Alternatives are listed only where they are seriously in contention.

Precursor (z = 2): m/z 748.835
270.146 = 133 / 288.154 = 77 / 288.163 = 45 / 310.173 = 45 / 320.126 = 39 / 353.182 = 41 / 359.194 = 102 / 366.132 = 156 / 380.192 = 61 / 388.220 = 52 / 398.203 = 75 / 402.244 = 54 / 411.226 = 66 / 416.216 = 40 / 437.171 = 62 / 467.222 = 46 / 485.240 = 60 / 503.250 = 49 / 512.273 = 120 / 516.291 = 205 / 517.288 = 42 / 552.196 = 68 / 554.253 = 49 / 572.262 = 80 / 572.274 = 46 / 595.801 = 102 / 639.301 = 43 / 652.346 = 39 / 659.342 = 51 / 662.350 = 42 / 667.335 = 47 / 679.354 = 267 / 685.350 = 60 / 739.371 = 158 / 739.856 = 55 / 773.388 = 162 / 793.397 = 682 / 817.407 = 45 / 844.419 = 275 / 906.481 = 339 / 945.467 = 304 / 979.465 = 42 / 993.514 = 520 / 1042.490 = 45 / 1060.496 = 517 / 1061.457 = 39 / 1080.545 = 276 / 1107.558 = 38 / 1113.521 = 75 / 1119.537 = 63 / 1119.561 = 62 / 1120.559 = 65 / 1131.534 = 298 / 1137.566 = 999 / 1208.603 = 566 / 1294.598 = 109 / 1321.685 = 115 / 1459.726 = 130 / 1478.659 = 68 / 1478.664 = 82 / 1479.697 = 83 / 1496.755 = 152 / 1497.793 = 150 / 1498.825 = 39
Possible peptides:
1. SDYADTANFTTYK (confidence 0.99)
Formula: C66H93N15O25
Share of listed intensity explained: 27%
Cleavages seen: 10 of 12
Precursor neutral mass: 1495.655 Da
Order not shown by the fragments: S1-D2, Y12-K13
Assigned peaks: 310.173 [y2] | 411.226 [y3] | 512.273 [y4] | 659.342 [y5] | 773.388 [y6] | 844.419 [y7] | 945.467 [y8] | 1060.496 [y9] | 1131.534 [y10] | 1294.598 [y11] | 366.132 [b3] | 437.171 [b4] | 552.196 [b5] | 1042.490 [y9-H2O] | 1113.521 [y10-H2O] | 639.301 [y11-NH3++]
Probably mixed in: SSLAGSSINYNINR (2+), giving 288.154 [b3] | 359.194 [b4] | 402.244 [y3] | 416.216 [b5] | 503.250 [b6] | 516.291 [y4] | 679.354 [y5] | 793.397 [y6] | 817.407 [b9] | 906.481 [y7] | 993.514 [y8] | 1080.545 [y9] | 1137.566 [y10] | 1208.603 [y11] | 1321.685 [y12]

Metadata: Sample source (organism): Chryseobacterium nematophagum. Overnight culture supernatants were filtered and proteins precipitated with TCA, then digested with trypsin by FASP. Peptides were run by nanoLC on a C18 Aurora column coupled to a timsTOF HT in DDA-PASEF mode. The sample: material: culture supernatant (secreted proteins); time: overnight culture; extract: TCA precipitation. Digestion of the proteins employed trypsin. Instrument: timsTOF HT.